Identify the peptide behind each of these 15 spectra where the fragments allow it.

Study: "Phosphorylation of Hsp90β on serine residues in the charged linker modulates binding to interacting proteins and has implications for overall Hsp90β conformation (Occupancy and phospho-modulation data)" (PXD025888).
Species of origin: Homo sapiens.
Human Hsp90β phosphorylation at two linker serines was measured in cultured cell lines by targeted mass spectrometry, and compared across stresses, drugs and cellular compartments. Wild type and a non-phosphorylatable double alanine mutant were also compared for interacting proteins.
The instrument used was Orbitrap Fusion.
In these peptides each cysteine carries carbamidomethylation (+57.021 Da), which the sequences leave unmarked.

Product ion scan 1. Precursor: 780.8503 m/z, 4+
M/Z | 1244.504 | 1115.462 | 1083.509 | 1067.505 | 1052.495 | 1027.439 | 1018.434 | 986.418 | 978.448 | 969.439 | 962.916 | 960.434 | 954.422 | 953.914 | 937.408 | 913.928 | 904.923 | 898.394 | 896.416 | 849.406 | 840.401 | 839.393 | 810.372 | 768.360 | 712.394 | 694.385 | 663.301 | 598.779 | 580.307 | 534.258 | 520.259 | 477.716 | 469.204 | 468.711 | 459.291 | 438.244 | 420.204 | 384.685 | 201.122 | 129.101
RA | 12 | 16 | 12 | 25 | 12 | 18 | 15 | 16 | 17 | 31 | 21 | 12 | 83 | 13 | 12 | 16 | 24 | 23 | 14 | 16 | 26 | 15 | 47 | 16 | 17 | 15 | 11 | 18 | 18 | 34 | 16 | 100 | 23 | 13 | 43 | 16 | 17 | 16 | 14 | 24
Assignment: unassigned

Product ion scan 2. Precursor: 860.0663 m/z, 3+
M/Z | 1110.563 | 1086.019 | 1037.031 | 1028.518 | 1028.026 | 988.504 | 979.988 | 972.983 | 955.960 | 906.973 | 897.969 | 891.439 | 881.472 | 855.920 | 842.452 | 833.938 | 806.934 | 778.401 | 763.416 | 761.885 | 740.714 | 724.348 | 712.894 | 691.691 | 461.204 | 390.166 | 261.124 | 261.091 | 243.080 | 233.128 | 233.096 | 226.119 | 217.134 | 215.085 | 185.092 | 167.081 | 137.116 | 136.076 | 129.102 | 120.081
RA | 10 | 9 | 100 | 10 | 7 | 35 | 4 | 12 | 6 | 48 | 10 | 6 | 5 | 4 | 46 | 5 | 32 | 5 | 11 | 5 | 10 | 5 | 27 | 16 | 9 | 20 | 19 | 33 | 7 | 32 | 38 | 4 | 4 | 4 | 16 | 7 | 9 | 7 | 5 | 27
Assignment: unassigned

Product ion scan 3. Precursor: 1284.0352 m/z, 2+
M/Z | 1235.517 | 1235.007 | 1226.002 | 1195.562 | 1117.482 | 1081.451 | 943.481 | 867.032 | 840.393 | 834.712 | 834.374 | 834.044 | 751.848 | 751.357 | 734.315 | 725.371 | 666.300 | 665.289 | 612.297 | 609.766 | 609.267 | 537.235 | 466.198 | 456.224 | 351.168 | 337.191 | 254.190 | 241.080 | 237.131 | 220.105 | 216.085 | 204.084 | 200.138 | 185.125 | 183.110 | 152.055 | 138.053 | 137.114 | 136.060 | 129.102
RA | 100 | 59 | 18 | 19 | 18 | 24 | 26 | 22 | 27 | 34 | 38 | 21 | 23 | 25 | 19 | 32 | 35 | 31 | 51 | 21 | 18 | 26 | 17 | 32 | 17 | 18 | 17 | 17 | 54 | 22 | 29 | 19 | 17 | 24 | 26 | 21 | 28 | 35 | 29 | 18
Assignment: unknown

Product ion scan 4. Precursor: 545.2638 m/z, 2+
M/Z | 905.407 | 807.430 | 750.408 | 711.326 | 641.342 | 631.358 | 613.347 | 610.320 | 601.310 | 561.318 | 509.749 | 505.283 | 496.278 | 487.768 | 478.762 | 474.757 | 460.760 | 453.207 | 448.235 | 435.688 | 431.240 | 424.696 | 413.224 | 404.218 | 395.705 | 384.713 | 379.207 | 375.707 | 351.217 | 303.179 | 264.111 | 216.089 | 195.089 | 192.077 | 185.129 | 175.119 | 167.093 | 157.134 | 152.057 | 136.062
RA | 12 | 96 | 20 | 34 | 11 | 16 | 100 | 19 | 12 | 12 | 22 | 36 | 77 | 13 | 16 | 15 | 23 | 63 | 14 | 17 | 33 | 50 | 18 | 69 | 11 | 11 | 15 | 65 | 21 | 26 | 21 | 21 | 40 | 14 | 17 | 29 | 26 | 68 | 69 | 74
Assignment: ALGHS[Phospho]IQQR
Conf.: 0.99
Mods: phosphorylation on S5
Backbone bonds with an ion: 7 of 8
Identified fragments: [(157.134, "a2"), (167.093, "internal GH-CO"), (175.119, "y1"), (185.129, "b2"), (195.089, "internal GH"), (303.179, "y2"), (351.217, "a4"), (375.707, "y6-H3PO4(2+)"), (379.207, "b4"), (404.218, "y7-H3PO4(2+)"), (413.224, "y3-H2O"), (424.696, "y6(2+)"), (431.240, "y3"), (448.235, "b5-H3PO4"), (453.207, "y7(2+)"), (460.760, "y8-H3PO4(2+)"), (496.278, "parent-H3PO4(2+)"), (509.749, "y8(2+)"), (561.318, "b6-H3PO4"), (613.347, "y5-H3PO4"), (711.326, "y5"), (750.408, "y6-H3PO4"), (807.430, "y7-H3PO4"), (905.407, "y7")]

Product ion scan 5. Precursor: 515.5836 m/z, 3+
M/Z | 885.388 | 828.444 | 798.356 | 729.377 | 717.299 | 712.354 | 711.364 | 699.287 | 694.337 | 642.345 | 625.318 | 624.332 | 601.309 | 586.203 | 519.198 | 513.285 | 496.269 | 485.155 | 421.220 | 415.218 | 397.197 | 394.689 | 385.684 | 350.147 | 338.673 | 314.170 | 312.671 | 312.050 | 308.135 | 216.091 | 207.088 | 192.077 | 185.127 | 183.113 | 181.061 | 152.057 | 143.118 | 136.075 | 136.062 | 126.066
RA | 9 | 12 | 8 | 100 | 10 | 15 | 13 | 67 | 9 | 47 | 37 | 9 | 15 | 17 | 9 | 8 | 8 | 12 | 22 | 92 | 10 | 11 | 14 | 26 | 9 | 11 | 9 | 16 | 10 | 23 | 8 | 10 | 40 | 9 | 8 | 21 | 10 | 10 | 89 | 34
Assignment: ITHS[Phospho]PTVSQVTER[Label:13C(6)15N(4)]
Conf.: 0.90
Other contenders: IT[Phospho]HSPTVSQVTER[Label:13C(6)15N(4)], probability 0.10
Same sequence; the site is what is uncertain.
Mods: phosphorylation on S4 and a heavy SILAC label on R13
Backbone bonds with an ion: 7 of 12
Identified fragments, assuming the first: [(185.127, "y1"), (312.671, "y5-H2O(2+)"), (314.170, "y2"), (350.147, "b6-H2O(2+)"), (415.218, "y3"), (421.220, "b4-H3PO4"), (496.269, "y4-H2O"), (519.198, "b4"), (624.332, "y5-H2O"), (625.318, "y5-NH3"), (642.345, "y5"), (699.287, "b6-H2O"), (711.364, "y6-H2O"), (712.354, "y6-NH3"), (717.299, "b6"), (729.377, "y6"), (798.356, "b7-H2O"), (828.444, "y7"), (885.388, "b8-H2O")]

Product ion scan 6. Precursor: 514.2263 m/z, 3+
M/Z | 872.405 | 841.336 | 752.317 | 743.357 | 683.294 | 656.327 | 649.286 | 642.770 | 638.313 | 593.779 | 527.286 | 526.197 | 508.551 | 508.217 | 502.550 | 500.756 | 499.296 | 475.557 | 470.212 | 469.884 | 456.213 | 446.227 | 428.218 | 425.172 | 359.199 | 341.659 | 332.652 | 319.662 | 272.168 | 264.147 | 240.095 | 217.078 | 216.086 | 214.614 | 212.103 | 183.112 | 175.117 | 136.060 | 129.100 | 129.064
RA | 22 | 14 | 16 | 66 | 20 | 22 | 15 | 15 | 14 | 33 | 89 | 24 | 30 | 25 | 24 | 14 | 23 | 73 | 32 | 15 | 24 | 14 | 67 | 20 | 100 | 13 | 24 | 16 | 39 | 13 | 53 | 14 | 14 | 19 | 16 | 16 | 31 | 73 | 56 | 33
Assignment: QQADKESEVS[Phospho]PSR
Conf.: 0.99
Mods: phosphorylation on S10
Backbone bonds with an ion: 5 of 12
Identified fragments: [(175.117, "y1"), (214.614, "y4-H3PO4(2+)"), (217.078, "internal ES"), (240.095, "b2-NH3"), (264.147, "y5-H3PO4(2+)"), (341.659, "b6-H2O(2+)"), (359.199, "y3"), (425.172, "b4-H2O"), (428.218, "y4-H3PO4"), (500.756, "y9-H3PO4(2+)"), (508.217, "parent-H2O(3+)"), (508.551, "parent-NH3(3+)"), (526.197, "y4"), (527.286, "y5-H3PO4"), (593.779, "y11-H3PO4(2+)"), (642.770, "y11(2+)"), (656.327, "y6-H3PO4"), (683.294, "b6-NH3"), (743.357, "y7-H3PO4"), (841.336, "y7"), (872.405, "y8-H3PO4")]

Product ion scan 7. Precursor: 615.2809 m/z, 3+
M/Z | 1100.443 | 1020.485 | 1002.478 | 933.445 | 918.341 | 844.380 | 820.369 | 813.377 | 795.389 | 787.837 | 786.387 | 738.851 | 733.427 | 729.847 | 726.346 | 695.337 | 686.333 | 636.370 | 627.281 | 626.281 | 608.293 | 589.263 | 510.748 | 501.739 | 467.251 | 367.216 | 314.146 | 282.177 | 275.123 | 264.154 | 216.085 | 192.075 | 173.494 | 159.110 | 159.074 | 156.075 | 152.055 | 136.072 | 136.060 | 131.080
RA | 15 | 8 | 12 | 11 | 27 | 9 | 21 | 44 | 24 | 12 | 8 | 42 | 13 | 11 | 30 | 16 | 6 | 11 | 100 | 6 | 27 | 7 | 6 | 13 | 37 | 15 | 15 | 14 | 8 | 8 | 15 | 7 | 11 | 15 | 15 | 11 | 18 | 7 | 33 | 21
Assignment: not identified

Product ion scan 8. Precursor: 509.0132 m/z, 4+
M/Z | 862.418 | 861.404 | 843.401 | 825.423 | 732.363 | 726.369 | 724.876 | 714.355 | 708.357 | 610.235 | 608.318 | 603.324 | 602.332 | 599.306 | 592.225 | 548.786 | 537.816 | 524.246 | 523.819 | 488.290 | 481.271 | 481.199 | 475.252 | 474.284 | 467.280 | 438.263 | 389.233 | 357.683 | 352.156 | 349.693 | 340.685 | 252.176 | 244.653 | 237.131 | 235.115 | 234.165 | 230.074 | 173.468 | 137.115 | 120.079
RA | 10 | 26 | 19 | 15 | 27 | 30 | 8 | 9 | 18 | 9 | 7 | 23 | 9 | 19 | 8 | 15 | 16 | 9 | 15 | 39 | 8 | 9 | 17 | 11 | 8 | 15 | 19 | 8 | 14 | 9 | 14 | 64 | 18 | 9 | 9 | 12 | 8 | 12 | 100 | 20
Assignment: not identified

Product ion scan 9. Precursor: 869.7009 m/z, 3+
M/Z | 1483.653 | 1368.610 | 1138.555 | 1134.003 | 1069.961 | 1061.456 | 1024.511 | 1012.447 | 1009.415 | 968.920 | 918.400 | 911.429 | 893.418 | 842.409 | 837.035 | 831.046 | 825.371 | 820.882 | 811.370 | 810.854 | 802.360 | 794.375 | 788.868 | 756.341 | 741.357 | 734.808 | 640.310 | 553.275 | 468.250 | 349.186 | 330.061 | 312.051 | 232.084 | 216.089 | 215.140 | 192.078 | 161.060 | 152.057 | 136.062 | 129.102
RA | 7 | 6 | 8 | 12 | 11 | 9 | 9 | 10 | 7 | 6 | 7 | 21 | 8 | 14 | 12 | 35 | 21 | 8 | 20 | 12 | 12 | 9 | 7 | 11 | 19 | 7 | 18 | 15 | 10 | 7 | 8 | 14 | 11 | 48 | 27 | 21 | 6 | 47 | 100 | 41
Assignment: EIKDSTSQHDDDNIS[Phospho]TTSGFSSR
Conf.: 0.98
Mods: phosphorylation on S15
Backbone bonds with an ion: 6 of 22
Identified fragments: [(215.140, "a2"), (349.186, "y3"), (468.250, "b4-H2O"), (553.275, "y5"), (640.310, "y6"), (734.808, "b13-NH3(2+)"), (741.357, "y7"), (810.854, "y15-H3PO4(2+)"), (811.370, "y15-H3PO4(2+)+i"), (825.371, "y8-NH3"), (842.409, "y8"), (911.429, "y9-H3PO4"), (918.400, "y17-H3PO4(2+)"), (968.920, "y18-H3PO4(2+)"), (1009.415, "y9"), (1012.447, "y19-H3PO4(2+)"), (1024.511, "y10-H3PO4"), (1069.961, "y20-H3PO4(2+)"), (1134.003, "y21-H3PO4(2+)"), (1138.555, "y11-H3PO4"), (1368.610, "y13-H3PO4"), (1483.653, "y14-H3PO4")]

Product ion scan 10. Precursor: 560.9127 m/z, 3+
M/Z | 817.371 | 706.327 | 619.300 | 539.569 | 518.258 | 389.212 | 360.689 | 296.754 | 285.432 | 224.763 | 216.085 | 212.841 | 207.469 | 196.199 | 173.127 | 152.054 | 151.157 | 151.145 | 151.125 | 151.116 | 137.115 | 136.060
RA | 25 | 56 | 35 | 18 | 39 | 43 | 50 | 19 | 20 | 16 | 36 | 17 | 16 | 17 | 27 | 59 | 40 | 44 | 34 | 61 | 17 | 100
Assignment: unknown

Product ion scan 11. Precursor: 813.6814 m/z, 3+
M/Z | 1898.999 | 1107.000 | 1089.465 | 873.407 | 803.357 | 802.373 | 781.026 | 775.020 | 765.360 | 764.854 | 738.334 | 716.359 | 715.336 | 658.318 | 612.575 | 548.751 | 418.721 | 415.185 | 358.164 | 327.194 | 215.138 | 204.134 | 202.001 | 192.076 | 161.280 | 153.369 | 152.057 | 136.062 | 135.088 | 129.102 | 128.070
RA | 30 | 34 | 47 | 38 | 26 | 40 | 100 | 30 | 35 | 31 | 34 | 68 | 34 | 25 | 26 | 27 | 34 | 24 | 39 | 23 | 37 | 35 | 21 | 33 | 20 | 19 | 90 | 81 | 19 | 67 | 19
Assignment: unassigned

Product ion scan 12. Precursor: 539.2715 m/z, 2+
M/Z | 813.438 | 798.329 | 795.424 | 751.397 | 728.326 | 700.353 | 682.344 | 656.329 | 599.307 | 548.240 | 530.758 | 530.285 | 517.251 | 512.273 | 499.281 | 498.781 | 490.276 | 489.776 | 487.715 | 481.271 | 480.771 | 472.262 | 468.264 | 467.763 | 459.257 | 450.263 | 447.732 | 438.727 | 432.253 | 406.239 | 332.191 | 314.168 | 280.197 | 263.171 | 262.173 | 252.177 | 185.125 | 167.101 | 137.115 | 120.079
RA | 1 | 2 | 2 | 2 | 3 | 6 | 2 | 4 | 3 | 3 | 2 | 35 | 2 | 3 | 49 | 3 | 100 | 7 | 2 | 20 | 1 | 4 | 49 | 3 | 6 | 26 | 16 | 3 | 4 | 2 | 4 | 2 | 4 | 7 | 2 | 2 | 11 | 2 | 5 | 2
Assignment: IR[Label:13C(6)15N(4)]TS[Phospho]PTFR[Label:13C(6)15N(4)]
Conf.: 0.95
Mods: a heavy SILAC label on R2, phosphorylation on S4 and a heavy SILAC label on R8
Backbone bonds with an ion: 4 of 7
Identified fragments: [(120.079, "Imm-F"), (185.125, "y1"), (263.171, "b2-NH3"), (280.197, "b2"), (332.191, "y2"), (450.263, "b4-H3PO4"), (490.276, "parent-H3PO4(2+)"), (512.273, "y4-H2O"), (530.285, "y4"), (548.240, "b4"), (599.307, "y5-H3PO4"), (700.353, "y6-H3PO4"), (728.326, "b6-H2O"), (795.424, "b7-H3PO4"), (798.329, "y6")]

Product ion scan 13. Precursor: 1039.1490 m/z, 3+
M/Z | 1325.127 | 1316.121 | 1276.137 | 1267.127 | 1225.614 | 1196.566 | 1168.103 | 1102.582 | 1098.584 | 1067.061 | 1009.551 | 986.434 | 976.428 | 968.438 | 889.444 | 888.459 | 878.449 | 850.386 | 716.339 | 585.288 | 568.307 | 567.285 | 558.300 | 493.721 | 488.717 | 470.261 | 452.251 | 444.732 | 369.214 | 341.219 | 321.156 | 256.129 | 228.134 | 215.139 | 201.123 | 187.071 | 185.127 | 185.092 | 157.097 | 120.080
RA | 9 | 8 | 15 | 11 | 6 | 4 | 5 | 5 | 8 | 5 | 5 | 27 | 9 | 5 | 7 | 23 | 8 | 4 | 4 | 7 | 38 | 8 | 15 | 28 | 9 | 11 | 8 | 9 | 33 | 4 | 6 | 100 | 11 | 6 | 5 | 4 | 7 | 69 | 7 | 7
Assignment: no confident match

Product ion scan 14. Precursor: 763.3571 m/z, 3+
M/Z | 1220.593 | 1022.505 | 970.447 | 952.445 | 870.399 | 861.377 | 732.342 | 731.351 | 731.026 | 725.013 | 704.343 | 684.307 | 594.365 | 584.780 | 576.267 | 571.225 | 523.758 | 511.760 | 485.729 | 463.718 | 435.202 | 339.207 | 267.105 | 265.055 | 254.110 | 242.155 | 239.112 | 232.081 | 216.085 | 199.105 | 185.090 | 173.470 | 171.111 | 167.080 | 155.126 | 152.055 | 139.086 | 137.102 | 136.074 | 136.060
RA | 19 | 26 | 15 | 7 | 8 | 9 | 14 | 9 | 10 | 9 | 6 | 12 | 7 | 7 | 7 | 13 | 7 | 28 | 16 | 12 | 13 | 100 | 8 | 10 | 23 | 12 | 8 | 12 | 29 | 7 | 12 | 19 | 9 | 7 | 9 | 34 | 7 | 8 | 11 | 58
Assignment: S[Phospho]PSTTYLHTPTPSEDAAIPSK[Label:13C(6)15N(2)]
Conf.: 0.90
Other contenders: SPS[Phospho]TTYLHTPTPSEDAAIPSK[Label:13C(6)15N(2)], probability 0.05
Same sequence; the site is what is uncertain.
Mods: phosphorylation on S1 and a heavy SILAC label on K21
Backbone bonds with an ion: 7 of 20
Identified fragments, assuming the first: [(136.074, "Imm-Y"), (155.126, "y1"), (167.080, "b2-H3PO4"), (171.111, "internal TP-CO"), (185.090, "internal PS"), (199.105, "internal TP"), (239.112, "internal HT"), (242.155, "y2"), (254.110, "b3-H3PO4"), (265.055, "b2"), (339.207, "y3"), (435.202, "b8-H3PO4(2+)"), (485.729, "b9-H3PO4(2+)"), (511.760, "y10(2+)"), (571.225, "internal PSEDAA"), (584.780, "b11-H3PO4(2+)"), (594.365, "y6"), (732.342, "b7-H3PO4"), (970.447, "b9-H3PO4"), (1022.505, "y10"), (1220.593, "y12")]

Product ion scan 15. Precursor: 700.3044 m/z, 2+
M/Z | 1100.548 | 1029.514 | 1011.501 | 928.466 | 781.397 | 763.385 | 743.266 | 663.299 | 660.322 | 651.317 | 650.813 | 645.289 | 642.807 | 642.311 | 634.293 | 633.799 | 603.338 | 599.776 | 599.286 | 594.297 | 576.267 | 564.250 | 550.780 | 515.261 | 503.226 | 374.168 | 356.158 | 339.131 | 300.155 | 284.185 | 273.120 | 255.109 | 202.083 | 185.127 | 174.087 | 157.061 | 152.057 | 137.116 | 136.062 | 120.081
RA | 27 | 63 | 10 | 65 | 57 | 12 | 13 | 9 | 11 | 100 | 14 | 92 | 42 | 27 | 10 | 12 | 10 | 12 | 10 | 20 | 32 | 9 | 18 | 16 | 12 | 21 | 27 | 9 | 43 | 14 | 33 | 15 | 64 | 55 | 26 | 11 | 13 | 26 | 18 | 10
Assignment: NSATFK[Label:13C(6)15N(2)]S[Phospho]FEDR[Label:13C(6)15N(4)]
Conf.: 0.99
Mods: a heavy SILAC label on K6, phosphorylation on S7 and a heavy SILAC label on R11
Backbone bonds with an ion: 7 of 10
Identified fragments: [(120.081, "Imm-F"), (174.087, "a2"), (185.127, "y1"), (202.083, "b2"), (255.109, "b3-H2O"), (273.120, "b3"), (284.185, "internal FK[Label:13C(6)15N(2)]"), (300.155, "y2"), (356.158, "b4-H2O"), (374.168, "b4"), (503.226, "b5-H2O"), (515.261, "y8-H3PO4(2+)"), (550.780, "y9-H3PO4(2+)"), (564.250, "y8(2+)"), (576.267, "y4"), (594.297, "y10-H3PO4(2+)"), (645.289, "y5-H3PO4"), (651.317, "parent-H3PO4(2+)"), (743.266, "y5"), (781.397, "y6-H3PO4"), (928.466, "y7-H3PO4"), (1029.514, "y8-H3PO4"), (1100.548, "y9-H3PO4")]